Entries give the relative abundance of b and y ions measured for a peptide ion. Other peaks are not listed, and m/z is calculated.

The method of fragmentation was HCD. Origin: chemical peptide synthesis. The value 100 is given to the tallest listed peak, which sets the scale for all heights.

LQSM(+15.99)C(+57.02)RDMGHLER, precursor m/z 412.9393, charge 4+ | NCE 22
175.119	1	y1+
209.126	1	y3++
242.150	8	b2+
277.656	3	y4++
304.162	1	y2+
306.167	1	y5++
371.687	6	y6++
411.504	1	b10+++
417.246	4	y3+
440.858	2	y10+++
449.199	3	b11+++
469.869	100	y11+++
512.555	30	y12+++
554.305	1	y4+
587.266	2	y9++
611.326	1	y5+
660.784	1	y10++
704.300	1	y11++

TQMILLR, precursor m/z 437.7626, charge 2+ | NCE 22
175.119	4	y1+
230.114	56	b2+
288.203	5	y2+
323.209	1	y5++
361.154	9	b3+
387.239	5	y6++
401.287	14	y3+
474.238	2	b4+
514.371	20	y4+
587.322	1	b5+
645.412	100	y5+
773.470	2	y6+

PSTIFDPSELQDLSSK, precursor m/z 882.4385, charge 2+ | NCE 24
147.113	3	y1+
185.092	7	b2+
234.145	5	y2+
286.140	23	b3+
321.177	11	y3+
399.224	27	b4+
434.261	7	y4+
546.292	16	b5+
549.288	7	y5+
552.283	4	y10++
609.796	2	y11++
661.319	65	b6+
677.346	4	y6+
683.330	2	y12++
790.396	11	y14++
833.912	2	y15++
919.473	3	y8+
974.447	4	b9+
1006.505	5	y9+
1087.531	2	b10+
1103.558	100	y10+
1215.589	2	b11+
1218.585	42	y11+
1330.616	5	b12+
1365.653	54	y12+
1443.700	3	b13+
1478.737	9	y13+
1579.785	6	y14+
1666.817	3	y15+

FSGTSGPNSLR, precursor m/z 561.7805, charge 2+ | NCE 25
175.119	12	y1+
235.108	88	b2+
288.203	7	y2+
292.129	10	b3+
293.669	3	y5++
322.180	2	y6++
365.696	13	y7++
375.235	8	y3+
393.177	30	b4+
416.220	6	y8++
444.730	23	y9++
480.209	8	b5+
488.246	25	y10++
489.278	2	y4+
537.230	6	b6+
586.331	50	y5+
643.352	87	y6+
730.384	100	y7+
748.326	1	b8+
831.432	20	y8+
835.358	1	b9+
888.453	91	y9+
948.442	1	b10+
975.485	34	y10+

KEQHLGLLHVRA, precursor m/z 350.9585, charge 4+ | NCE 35
241.645	67	y4++
246.156	18	y2+
258.145	3	b2+
262.135	2	b4++
298.187	27	y5++
318.677	2	b5++
339.210	10	y9+++
345.224	98	y3+
347.188	10	b6++
352.870	1	b9+++
354.729	6	y6++
383.240	36	y7++
386.203	3	b3+
403.730	4	b7++
439.782	16	y8++
482.283	100	y4+
508.312	10	y9++
523.262	14	b4+
578.335	2	b10++
595.367	35	y5+
693.368	3	b6+
708.452	5	y6+
765.473	21	y7+
806.452	3	b7+
878.557	5	y8+

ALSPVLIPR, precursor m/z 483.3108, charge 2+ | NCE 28
175.119	1	y1+
185.128	34	b2+
272.160	20	b3+
299.208	3	y5++
347.734	100	y6++
385.256	19	y3+
391.250	47	y7++
468.282	2	b5+
498.340	50	y4+
581.366	2	b6+
597.408	26	y5+
694.450	69	b7+
694.461	69	y6+
781.493	55	y7+
894.577	1	y8+

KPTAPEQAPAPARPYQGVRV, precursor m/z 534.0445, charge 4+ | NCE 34
118.086	26	y1+
226.155	4	b2+
312.671	4	b6++
327.203	2	b3+
373.256	4	y3+
376.701	6	b7++
381.552	9	y10+++
398.240	11	b4+
412.219	3	b8++
437.582	9	y12+++
461.261	7	y13+++
523.299	6	y9++
571.825	59	y10++
580.309	3	b12++
607.344	18	y11++
624.335	16	b6+
655.870	100	y12++
691.389	12	y13++
721.399	4	y6+
752.394	11	b7+
823.431	7	b8+

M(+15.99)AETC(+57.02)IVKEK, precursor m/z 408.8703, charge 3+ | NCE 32
147.113	58	y1+
202.629	3	y3++
219.080	19	b2+
252.163	9	y4++
276.155	59	y2+
308.705	3	y5++
348.122	7	b3+
388.720	19	y6++
404.250	81	y3+
439.244	25	y7++
449.170	5	b4+
503.319	100	y4+
503.766	7	y8++
539.284	10	y9++
616.403	46	y5+
776.433	16	y6+
877.481	12	y7+

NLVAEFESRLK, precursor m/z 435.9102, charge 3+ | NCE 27
147.113	10	y1+
228.134	23	b2+
252.169	5	y4++
260.197	2	y2+
316.690	1	y5++
327.203	7	b3+
390.224	28	y6++
398.240	1	b4+
416.298	4	y3+
454.745	24	y7++
490.264	100	y8++
503.330	16	y4+
527.282	1	b5+
539.798	88	y9++
580.309	1	b10++
596.340	9	y10++
632.373	14	y5+
779.441	21	y6+
908.484	12	y7+
979.521	7	y8+

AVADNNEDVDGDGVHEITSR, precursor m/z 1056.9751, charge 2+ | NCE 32
171.113	23	b2+
175.119	13	y1+
242.150	7	b3+
262.151	16	y2+
357.177	5	b4+
363.199	47	y3+
471.220	5	b5+
476.283	45	y4+
535.765	7	y10++
585.263	4	b6+
593.278	2	y11++
605.325	45	y5+
642.813	6	y12++
700.326	5	y13++
714.305	6	b7+
742.384	76	y6+
764.847	5	y14++
821.869	7	y15++
829.332	8	b8+
841.453	8	y7+
878.890	17	y16++
898.474	91	y8+
928.401	3	b9+
936.404	12	y17++
971.922	26	y18++
1013.501	13	y9+
1021.456	3	y19++
1043.428	3	b10+
1070.522	100	y10+
1185.549	91	y11+
1215.476	2	b12+
1284.618	48	y12+
1399.645	47	y13+
1508.625	7	b15+
1528.687	20	y14+
1637.667	7	b16+
1642.730	12	y15+
1750.751	5	b17+
1756.773	6	y16+
1851.799	2	b18+
1871.800	4	y17+
1942.837	3	y18+

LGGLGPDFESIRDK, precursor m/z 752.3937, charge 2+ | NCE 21
147.113	16	y1+
228.134	24	b3+
262.140	4	y2+
341.218	19	b4+
398.240	17	b5+
418.241	22	y3+
531.325	6	y4+
553.777	17	y9++
582.288	71	y10++
610.320	100	b7+
618.357	31	y5+
638.830	23	y11++
667.341	66	y12++
679.341	6	b13++
695.852	63	y13++
747.400	19	y6+
886.430	9	b9+
894.468	53	y7+
1086.547	5	b11+
1106.548	74	y9+
1163.569	67	y10+
1357.675	8	b13+

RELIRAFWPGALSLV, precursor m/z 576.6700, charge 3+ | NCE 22
118.086	14	y1+
231.170	17	y2+
318.202	4	y3+
431.286	1	y4+
443.767	1	b7++
536.806	7	b8++
613.843	6	b10++
649.362	27	b11++
656.398	2	y7+
705.904	42	b12++
749.420	100	b13++
805.962	69	b14++